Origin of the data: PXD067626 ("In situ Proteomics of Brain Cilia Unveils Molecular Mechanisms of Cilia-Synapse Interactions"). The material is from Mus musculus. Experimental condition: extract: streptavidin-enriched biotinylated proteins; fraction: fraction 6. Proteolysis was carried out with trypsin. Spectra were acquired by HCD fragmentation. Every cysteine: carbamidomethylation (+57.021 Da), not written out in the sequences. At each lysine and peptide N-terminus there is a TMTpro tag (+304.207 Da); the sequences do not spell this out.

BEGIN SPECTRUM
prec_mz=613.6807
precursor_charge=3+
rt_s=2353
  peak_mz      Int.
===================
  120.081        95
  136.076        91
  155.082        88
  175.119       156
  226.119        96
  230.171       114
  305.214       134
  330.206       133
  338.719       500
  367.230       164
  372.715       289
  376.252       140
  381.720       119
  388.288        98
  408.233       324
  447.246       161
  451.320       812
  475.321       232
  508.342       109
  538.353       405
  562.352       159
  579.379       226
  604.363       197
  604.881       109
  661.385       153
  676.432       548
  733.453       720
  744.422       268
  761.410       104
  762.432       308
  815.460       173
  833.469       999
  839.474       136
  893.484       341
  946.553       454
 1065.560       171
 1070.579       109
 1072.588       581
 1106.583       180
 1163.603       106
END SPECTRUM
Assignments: y1 +K (451.320) | y2 +Q (579.379) | y3 +P (676.432) | y3²⁺ (338.719) | y4 +G (733.453) | y4²⁺ (367.230) | y5 +C (893.484) | y5²⁺ (447.246) | b1 +A (376.252) | b2 +V (475.321) | b3 +E (604.363) | b4 +G (661.385) | b5 +T (762.432) | b6 +A (833.469) | b7 +L (946.553) | b8 +C (1106.583) | b9 +G (1163.603) | y2-NH3 (562.352) | y3-NH3²⁺ (330.206) | b5-H2O (744.422) | b6-H2O (815.460) | int GP (155.082) | int PQ (226.119) | cleaved tag (305.214)
Top hit: AVEGTALCGPQK
Match confidence: 99%
Runners-up: none close
Modifications: only the fixed ones; Molecular formula: C67[13C]14H137N17[15N]4O24S; Mass error: -0.8 ppm; Bonds covered: 11 of 11; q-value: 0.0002; Source protein: 12S rRNA N(4)-cytidine methyltransferase METTL15 (Mettl15, Q9DCL4); Location: 45-56; Neutral mass: 1838.020 Da